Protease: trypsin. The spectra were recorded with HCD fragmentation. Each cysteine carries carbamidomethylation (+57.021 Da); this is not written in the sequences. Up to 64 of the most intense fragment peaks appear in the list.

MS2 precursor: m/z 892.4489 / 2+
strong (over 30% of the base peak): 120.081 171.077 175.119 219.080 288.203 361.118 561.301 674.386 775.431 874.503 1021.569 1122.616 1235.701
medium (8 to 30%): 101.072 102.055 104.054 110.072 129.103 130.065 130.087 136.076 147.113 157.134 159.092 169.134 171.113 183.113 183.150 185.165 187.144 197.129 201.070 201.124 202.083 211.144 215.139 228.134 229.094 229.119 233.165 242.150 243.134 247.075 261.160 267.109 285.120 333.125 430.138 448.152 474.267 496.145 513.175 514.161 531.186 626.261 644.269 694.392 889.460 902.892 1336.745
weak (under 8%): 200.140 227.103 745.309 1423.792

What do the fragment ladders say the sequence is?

Precursor m/z = 892.4489, charge = 2+, neutral mass = 1782.883 Da.

y series | from C-terminus | start H2O + H+ (19.018):
y1 175.119: +156.101 = R
y2 288.203: +113.084 = L/I
y? 474.267: +186.064 = a mass that would fit W, or A + D, or E + G
y? 561.301: +87.034 = S
y? 674.386: +113.085 = L/I
y? 775.431: +101.045 = T
y? 874.503: +99.072 = V
y? 1021.569: +147.066 = F
y? 1122.616: +101.047 = T
y? 1235.701: +113.085 = L/I
y? 1336.745: +101.044 = T
y? 1423.792: +87.047 = S
Final y -> MH+: 360.10 = a gap that this step does not resolve

b ions read from the N-terminal end; the starting point is a proton (1.007):
b2 247.075: +246.068 = a mass that would fit D + M
b3 361.118: +114.043 = N
b4 448.152: +87.034 = S

Reading, N- to C-terminus: <gap 246.068>NSTLTFVTLS<gap 186.064>LR (unresolved stretches are given as masses). Mass does not tell L from I, so L stands for either.

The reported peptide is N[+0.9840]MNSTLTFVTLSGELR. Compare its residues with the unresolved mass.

246.068 = N[+0.9840]M (calculated 246.067)
186.064 = GE (calculated 186.064)
Its calculated mass is 1782.882 Da, and the precursor gives 1782.883.

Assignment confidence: 99%
Assignments: 175.119 y1+ | 288.203 y2+ | 474.267 y4+ | 561.301 y5+ | 674.386 y6+ | 775.431 y7+ | 874.503 y8+ | 1021.569 y9+ | 1122.616 y10+ | 1235.701 y11+ | 1336.745 y12+ | 1423.792 y13+ | 247.075 b2+ | 361.118 b3+ | 448.152 b4+ | 430.138 b4-H2O+ | 531.186 b5-H2O+ | 644.269 b6-H2O+ | 219.080 a2+ | 333.125 a3+ | 183.113 internal VT-H2O | 187.144 internal TL-CO | 197.129 internal TL-H2O | 201.124 internal VT | 202.083 internal NS | 215.139 internal TL | 243.134 internal EL | 102.055 imm(E) | 104.054 imm(M) | 120.081 imm(F)